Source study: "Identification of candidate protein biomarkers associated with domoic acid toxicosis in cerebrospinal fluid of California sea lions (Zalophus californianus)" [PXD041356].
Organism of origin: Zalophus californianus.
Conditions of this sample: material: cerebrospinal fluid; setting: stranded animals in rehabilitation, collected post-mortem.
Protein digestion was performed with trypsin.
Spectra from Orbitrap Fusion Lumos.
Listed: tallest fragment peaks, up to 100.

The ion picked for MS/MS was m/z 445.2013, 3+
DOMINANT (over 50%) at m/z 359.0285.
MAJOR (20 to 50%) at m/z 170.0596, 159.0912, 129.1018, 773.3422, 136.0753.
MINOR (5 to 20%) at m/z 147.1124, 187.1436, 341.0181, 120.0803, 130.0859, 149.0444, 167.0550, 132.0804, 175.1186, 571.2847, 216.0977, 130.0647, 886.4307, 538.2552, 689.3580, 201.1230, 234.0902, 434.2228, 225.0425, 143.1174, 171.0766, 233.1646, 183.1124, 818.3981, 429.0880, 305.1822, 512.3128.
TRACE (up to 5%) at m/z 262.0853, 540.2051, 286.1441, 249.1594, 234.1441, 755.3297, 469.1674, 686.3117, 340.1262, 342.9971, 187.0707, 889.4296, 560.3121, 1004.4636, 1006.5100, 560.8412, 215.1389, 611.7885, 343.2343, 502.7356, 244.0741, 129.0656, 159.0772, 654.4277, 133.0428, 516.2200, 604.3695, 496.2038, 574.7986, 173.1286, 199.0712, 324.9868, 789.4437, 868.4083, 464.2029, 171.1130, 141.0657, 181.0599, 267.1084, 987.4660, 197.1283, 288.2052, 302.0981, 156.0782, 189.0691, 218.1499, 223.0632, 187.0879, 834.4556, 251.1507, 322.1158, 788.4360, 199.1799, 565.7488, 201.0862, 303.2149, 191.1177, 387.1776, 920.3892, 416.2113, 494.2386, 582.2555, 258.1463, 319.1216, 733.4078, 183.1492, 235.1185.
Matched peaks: y(1) = 147.1124, y(2) = 234.1441, y(3) = 305.1822, y(4) = 434.2228, y(5) = 571.2847, y(5)^2+ = 286.1441, y(6) = 686.3117, y(7) = 773.3422, y(7)^2+ = 387.1776, y(8) = 886.4307, y(9) = 987.4660, y(9)^2+ = 494.2386, y(1)-H2O = 129.1018, y(1)-NH3 = 130.0859, y(4)-H2O = 416.2113, y(7)-H2O = 755.3297, y(8)-H2O = 868.4083, y(10)-NH3^2+ = 565.7488, a(2) = 319.1216, int. SDH-H2O = 322.1158, int. SDH = 340.1262, int. SDHE = 469.1674, C(cam) immonium = 133.0428, W immonium = 159.0912
Candidate: WC[+57.0215]TISDHEASK 0.99
Calculated monoisotopic mass: 1332.5769 Da
Matched intensity: 28%
Bonds covered: 9 of 10
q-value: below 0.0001
Protein match: Inhibitor of carbonic anhydrase isoform X1 (LOC113916746, A0A6J2C7W4)
Position in protein: 27-37
Taxon: Zalophus californianus
Measured neutral mass: 1332.582 Da
Stretches of unproven order: W1-C2